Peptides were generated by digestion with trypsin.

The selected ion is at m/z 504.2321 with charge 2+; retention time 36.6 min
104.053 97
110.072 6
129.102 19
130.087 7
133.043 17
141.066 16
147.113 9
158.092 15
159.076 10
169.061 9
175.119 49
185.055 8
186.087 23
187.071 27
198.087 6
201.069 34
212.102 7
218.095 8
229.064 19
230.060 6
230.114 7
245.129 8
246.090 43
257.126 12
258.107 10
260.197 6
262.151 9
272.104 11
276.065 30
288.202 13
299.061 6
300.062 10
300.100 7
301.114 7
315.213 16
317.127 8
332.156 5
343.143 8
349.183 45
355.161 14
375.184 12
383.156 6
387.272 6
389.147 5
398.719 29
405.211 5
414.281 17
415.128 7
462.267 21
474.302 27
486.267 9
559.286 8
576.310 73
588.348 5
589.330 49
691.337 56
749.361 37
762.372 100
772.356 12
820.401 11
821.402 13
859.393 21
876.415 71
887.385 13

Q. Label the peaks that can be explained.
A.
ion	m/z
y1	175.119
y2	262.151
y3	349.183
y4	462.267
y5	576.310
y6	691.337
y7	762.372
y8	876.415
b2	246.090
b3	317.127
y1-NH3	158.092
y3-NH3	332.156
y5-NH3	559.286
y8-NH3	859.393
b2-NH3	229.064
b3-NH3	300.100
b4-NH3	415.128
a2	218.095
AD-CO internal	159.076
AD internal	187.071
NAD internal	301.114
imm. M	104.053

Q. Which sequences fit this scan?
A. MNADNLSSR - 0.99
Probably co-isolated: ANAC(+57.02)NSVIR (2+, m/z 502.75): b2 186.087, b3 257.126, y2 288.202, y3 387.272, y4 474.302, y5 588.348